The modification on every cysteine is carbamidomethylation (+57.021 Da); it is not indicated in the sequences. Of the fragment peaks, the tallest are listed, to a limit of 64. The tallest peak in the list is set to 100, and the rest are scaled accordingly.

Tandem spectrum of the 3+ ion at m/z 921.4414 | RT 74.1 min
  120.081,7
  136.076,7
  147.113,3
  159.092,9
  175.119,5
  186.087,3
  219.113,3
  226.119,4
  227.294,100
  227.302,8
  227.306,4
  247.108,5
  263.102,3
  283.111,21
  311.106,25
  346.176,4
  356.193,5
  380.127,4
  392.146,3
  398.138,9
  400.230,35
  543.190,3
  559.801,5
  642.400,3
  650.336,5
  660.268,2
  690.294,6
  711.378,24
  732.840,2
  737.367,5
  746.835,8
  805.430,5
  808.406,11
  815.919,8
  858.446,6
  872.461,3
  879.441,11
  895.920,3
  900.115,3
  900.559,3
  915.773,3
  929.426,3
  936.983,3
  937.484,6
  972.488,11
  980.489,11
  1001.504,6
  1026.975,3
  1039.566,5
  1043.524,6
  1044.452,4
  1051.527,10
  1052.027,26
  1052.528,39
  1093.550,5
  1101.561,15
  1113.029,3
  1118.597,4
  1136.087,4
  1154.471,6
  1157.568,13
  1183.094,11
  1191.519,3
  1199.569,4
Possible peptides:
#1 M[+15.9949]YSYVTEELPQLINANFPVDPQR with a sodium ion in place of a proton (+21.982 Da); the site is not settled - 90%
Protein: S-formylglutathione hydrolase (ESD, P10768); Location: 120-142; Species: Homo sapiens
Labelled peaks: immonium F 120.081; immonium Y 136.076; y1 175.119; internal-NA 186.087; internal-PQ 226.119; b2-CH4SO 247.108; a2 283.111; b2 311.106; y6^2+ 356.193; b3-H2O 380.127; b3 398.138; y3 400.230; b4-H2O 543.190; b5 660.268; y6 711.378; y7 858.446; precursor-CH4SO^3+ 900.115; precursor-NH3^3+ 915.773; y16^2+ 936.983; y16^2+ M+1 937.484; y8 972.488; y17^2+ 1001.504; y9 1043.524; y18^2+ 1052.027; y18^2+ M+1 1052.528; y19^2+ 1101.561; b9 1154.471; y10 1157.568; y20^2+ 1183.094

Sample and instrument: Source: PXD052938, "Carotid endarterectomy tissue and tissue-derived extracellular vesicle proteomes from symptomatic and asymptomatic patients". Source species: Homo sapiens. The protease here was trypsin. Run on Orbitrap Exploris 480, fragmented with HCD.